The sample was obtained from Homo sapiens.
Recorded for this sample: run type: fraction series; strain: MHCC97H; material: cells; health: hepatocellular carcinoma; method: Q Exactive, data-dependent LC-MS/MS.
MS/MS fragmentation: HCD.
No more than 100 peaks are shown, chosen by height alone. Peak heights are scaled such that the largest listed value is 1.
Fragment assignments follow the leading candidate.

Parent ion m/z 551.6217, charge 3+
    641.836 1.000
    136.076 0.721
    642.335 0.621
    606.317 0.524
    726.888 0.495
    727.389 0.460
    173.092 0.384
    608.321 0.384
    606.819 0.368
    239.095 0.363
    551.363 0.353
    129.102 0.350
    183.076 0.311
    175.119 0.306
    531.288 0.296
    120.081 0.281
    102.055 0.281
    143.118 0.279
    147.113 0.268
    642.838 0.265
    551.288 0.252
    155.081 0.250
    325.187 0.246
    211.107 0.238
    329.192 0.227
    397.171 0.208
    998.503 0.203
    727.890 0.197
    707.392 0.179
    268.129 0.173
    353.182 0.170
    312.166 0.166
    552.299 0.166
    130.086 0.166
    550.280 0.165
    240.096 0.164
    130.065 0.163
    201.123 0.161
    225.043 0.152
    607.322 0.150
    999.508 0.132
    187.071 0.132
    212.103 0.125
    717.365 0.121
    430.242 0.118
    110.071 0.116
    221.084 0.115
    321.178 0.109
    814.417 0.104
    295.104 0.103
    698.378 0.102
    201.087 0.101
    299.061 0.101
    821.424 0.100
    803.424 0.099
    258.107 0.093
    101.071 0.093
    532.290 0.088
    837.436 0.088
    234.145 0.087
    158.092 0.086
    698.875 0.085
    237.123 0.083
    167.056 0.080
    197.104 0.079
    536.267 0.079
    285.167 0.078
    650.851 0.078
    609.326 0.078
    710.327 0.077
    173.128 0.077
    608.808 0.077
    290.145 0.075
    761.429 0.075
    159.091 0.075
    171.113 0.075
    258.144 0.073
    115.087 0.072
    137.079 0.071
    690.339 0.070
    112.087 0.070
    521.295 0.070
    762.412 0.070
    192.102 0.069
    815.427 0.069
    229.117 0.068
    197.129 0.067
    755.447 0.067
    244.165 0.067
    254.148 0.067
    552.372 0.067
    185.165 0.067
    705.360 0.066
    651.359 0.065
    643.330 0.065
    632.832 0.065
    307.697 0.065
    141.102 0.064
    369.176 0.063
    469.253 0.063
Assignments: [(102.055, "a1"), (112.087, "imm R-NH3"), (158.092, "y1-NH3"), (159.091, "imm W"), (173.092, "a2"), (175.119, "y1"), (183.076, "b2-H2O"), (201.087, "b2"), (258.107, "b3"), (285.167, "internal AGR"), (312.166, "y3-NH3"), (329.192, "y3"), (353.182, "b4-H2O"), (430.242, "y4"), (531.288, "y5"), (532.290, "y5+i"), (606.317, "y11²⁺"), (606.819, "y11²⁺+i"), (607.322, "y11²⁺+2i"), (632.832, "y12-H2O²⁺"), (641.836, "y12²⁺"), (642.335, "y12²⁺+i"), (642.838, "y12²⁺+2i"), (698.378, "y13²⁺"), (698.875, "y13²⁺+i"), (717.365, "y6"), (726.888, "y14²⁺"), (727.389, "y14²⁺+i"), (727.890, "y14²⁺+2i"), (762.412, "y15²⁺"), (814.417, "y7"), (815.427, "y7+i"), (821.424, "b9-H2O"), (998.503, "y9"), (999.508, "y9+i")]
Candidates:
* EAGLAGRPSPWTTPGR	secure, 99%
Modified residues: none | Monoisotopic mass: 1651.8431 Da | Precursor mass error: +0.1 ppm | Matched intensity: 47% | Bonds covered: 12 of 15 | From protein: Filamin-binding LIM protein 1 (FBLIM1, Q8WUP2) | Protein positions: 53-68 | Organism: Homo sapiens | Precursor neutral mass: 1651.843 Da | Residues the ladder does not order: G6-R7, P8-S9, P14-G15